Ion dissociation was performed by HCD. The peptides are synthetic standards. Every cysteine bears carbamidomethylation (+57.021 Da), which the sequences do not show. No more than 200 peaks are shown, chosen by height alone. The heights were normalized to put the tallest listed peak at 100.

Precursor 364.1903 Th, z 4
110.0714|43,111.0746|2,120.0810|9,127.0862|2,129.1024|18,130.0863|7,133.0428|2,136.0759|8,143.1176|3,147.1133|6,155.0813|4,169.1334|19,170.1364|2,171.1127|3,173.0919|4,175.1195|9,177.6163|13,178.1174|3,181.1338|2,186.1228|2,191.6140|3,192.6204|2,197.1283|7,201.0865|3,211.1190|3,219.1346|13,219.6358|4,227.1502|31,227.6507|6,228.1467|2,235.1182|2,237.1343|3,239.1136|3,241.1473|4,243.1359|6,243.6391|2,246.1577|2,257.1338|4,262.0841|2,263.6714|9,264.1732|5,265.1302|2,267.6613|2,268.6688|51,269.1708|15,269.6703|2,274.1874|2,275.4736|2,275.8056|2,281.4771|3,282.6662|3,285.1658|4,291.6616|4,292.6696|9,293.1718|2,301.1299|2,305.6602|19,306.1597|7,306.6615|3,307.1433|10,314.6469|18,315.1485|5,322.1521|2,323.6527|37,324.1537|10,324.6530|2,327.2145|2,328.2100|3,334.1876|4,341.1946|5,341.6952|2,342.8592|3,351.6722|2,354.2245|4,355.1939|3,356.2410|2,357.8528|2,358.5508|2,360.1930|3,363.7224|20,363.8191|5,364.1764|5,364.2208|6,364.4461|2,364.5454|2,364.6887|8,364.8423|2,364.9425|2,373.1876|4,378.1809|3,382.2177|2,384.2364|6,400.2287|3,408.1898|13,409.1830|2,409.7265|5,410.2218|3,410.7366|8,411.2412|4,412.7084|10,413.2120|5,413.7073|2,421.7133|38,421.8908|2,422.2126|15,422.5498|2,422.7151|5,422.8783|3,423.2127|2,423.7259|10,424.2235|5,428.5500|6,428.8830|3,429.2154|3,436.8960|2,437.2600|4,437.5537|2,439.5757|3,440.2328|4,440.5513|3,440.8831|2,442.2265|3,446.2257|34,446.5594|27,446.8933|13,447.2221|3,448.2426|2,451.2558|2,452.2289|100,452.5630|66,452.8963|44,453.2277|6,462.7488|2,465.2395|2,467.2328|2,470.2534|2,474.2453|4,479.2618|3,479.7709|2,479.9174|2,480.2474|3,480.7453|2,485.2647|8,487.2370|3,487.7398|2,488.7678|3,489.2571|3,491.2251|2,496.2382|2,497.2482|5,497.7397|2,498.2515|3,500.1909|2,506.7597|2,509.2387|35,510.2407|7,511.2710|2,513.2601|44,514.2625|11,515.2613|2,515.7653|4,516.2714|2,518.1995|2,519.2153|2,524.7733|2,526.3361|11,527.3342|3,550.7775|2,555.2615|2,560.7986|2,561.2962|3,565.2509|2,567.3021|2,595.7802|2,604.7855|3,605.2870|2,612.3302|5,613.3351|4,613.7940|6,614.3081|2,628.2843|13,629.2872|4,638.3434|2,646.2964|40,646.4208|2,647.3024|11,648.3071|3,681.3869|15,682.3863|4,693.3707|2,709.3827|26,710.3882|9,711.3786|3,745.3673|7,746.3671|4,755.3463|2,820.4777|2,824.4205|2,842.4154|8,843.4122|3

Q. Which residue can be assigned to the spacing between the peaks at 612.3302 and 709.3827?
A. The two peaks differ by 97.0525; this matches proline (P), residue mass 97.0528.

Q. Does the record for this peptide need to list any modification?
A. No, none to report.

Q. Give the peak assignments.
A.
mz,ion
147.11,y1 +K
307.14,y2 +C
408.19,y3 +T
509.24,y4 +T
646.30,y5 +H
323.65,y5(2+)
745.37,y6 +V
373.19,y6(2+)
842.42,y7 +P
421.71,y7(2+)
281.48,y7(3+)
487.24,y8(2+) +M
428.55,y11(3+) +RGP
452.23,y12(3+) +A
171.11,b2 +VA
327.21,b3 +R
384.24,b4 +G
192.62,b4(2+)
241.15,b5(2+) +P
612.33,b6 +M
709.38,b7 +P
355.19,b7(2+)
129.10,y1-H2O
130.09,y1-NH3
491.23,y4-H2O
628.28,y5-H2O
314.65,y5-H2O(2+)
412.71,y7-H2O(2+)
555.26,y10-H2O(2+)
143.12,a2
356.24,a4
681.39,a7
127.09,GP-CO internal
155.08,GP internal
169.13,PV-CO internal
197.13,PV internal
211.12,HT-CO internal
228.15,AR internal
237.13,VH internal
239.11,HT internal
262.08,TC internal
285.17,ARG internal
334.19,PVH internal
382.22,ARGP internal
442.23,RGPM internal
500.19,HTTC internal
110.07,immonium H
133.04,immonium C(cam)
111.07,immonium H 13C
170.14,PV-CO internal 13C
315.15,y5-H2O(2+) 13C
324.15,y5(2+) 13C
324.65,y5(2+) 13C2
413.21,y7-H2O(2+) 13C
422.21,y7(2+) 13C
422.72,y7(2+) 13C2
423.21,y7(2+) 13C3
428.88,y11(3+) 13C
429.22,y11(3+) 13C2
452.56,y12(3+) 13C
452.90,y12(3+) 13C2
453.23,y12(3+) 13C3
487.74,y8(2+) 13C
510.24,y4 13C
629.29,y5-H2O 13C
647.30,y5 13C
648.31,y5 13C2
682.39,a7 13C
710.39,b7 13C
746.37,y6 13C
843.41,y7 13C

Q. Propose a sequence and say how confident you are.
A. VARGPMPVHTTCK
Reliability: 0.99

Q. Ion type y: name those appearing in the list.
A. y1, y2, y3, y4, y5, y6, y7, y8, y11 and y12.